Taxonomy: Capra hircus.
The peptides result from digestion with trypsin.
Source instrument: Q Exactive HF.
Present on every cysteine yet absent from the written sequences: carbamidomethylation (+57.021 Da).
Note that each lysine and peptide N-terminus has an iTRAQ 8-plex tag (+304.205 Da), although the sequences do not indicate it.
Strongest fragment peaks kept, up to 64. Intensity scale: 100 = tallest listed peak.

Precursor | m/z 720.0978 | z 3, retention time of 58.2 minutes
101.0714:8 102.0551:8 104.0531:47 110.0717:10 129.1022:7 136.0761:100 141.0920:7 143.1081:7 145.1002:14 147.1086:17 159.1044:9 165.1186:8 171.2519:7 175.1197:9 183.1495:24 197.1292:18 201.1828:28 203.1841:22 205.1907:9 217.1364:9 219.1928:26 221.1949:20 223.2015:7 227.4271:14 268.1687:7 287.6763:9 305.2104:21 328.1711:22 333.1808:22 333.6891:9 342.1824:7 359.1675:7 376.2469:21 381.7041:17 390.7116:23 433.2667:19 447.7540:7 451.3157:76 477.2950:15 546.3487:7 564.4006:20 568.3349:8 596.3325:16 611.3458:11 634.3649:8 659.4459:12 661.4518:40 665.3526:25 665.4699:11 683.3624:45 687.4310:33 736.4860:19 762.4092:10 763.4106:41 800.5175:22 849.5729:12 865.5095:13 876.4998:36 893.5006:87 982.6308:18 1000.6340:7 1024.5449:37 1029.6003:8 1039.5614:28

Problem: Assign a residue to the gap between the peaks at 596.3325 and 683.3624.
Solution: gap=87.0299; residue=serine (S); residue mass=87.0320

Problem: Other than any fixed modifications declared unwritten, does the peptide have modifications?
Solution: No reportable modification.

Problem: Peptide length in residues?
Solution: Its length is 15 residues.

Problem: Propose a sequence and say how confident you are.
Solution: AGYSPIMLTALATLK, very strong, 99%

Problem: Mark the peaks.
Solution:
m/z 104.0531: immonium M
m/z 136.0761: immonium Y
m/z 305.2104: cleaved tag
m/z 342.1824: internal PIM
m/z 376.2469: b1
m/z 433.2667: b2
m/z 451.3157: y1
m/z 564.4006: y2
m/z 568.3349: a3
m/z 596.3325: b3
m/z 665.3526: b4-H2O
m/z 683.3624: b4
m/z 736.4860: y4
m/z 762.4092: b5-H2O
m/z 849.5729: y5
m/z 865.5095: a6
m/z 893.5006: b6
m/z 1024.5449: b7
Likely co-fragmented peptide: SLEEIYLFSLPIK (3+), giving b3 634.3649, y3 661.4518, b4 763.4106, b5 876.4998, b6 1039.5614